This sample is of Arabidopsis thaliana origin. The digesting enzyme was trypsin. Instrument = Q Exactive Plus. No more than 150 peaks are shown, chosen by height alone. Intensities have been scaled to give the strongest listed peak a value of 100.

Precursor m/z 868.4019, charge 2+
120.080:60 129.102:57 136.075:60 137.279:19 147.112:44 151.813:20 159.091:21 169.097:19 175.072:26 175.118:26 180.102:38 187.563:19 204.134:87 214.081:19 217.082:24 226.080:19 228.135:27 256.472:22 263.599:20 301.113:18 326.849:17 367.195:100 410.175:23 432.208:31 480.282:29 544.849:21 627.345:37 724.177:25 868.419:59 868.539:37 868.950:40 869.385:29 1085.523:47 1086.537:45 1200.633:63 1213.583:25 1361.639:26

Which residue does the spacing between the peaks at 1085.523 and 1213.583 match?
Between the peaks lies a gap of 128.060, matching glutamine (Q), for which the residue mass is 128.059.

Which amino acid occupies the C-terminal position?
Lysine, written K.

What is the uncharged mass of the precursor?
It is 1734.789 Da, since (m/z − 1.00728) × 2 gives that value.

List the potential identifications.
{"SSGSGFQSNQEFLYGK": "99%"}

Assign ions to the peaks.
120.080	immonium F
129.102	y(1)-H2O
136.075	immonium Y
147.112	y(1)
175.072	b(2)
204.134	y(2)
214.081	b(3)-H2O
301.113	b(4)-H2O
367.195	y(3)
480.282	y(4)
627.345	y(5)
1085.523	y(9)
1213.583	y(10)

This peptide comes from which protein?
Probable xyloglucan endotransglucosylase/hydrolase protein 17 (XTH17, O80803), residues 59 to 74 (shared; other genes: 5).

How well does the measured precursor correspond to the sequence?
The error is +2.5 ppm relative to the theoretical m/z of 868.3997.

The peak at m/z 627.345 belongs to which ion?
At m/z 627.345 the ion is y(5), which denotes the last 5 residues (FLYGK), charge 1+.